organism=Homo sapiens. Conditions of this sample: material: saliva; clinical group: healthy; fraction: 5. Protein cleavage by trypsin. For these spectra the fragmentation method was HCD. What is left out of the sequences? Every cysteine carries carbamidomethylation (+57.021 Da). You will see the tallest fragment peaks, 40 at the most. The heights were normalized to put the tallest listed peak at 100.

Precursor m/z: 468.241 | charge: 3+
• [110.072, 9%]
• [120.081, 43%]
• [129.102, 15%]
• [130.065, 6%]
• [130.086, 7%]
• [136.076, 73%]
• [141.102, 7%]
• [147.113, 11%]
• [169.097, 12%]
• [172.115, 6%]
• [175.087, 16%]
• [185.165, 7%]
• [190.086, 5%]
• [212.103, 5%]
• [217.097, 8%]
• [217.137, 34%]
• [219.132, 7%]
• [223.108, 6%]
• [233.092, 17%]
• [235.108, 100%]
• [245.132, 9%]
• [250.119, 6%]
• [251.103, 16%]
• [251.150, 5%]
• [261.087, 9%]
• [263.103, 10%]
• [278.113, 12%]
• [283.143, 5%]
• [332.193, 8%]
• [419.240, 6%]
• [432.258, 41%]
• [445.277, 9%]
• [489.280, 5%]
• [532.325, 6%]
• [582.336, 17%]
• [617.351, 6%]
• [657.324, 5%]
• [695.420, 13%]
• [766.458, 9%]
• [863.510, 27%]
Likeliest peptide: DFYNPAIHIGQK
Assignment confidence: 99%
Modifications: none; Molecular formula: C65H95N17O18; Explained intensity: 75%; Protein: Claudin-17 (CLDN17, P56750); Protein's organism: Homo sapiens; Neutral mass: 1401.701 Da; Order taken from the database: D1-F2, G10-Q11
Fragment matches: {"110.072": "Imm-H", "120.081": "Imm-F", "129.102": "y1-18", "130.086": "y1-17", "136.076": "Imm-Y", "141.102": "int. PA-28", "147.113": "y1", "169.097": "int. PA", "212.103": "int. NP", "235.108": "a2", "250.119": "int. YN-28", "251.150": "int. IH", "263.103": "b2", "278.113": "int. YN", "283.143": "int. NPA", "332.193": "y3", "419.240": "int. PAIH", "432.258": "y8^2+", "445.277": "y4", "489.280": "y9^2+", "532.325": "int. PAIHI", "582.336": "y5", "695.420": "y6", "766.458": "y7", "863.510": "y8"}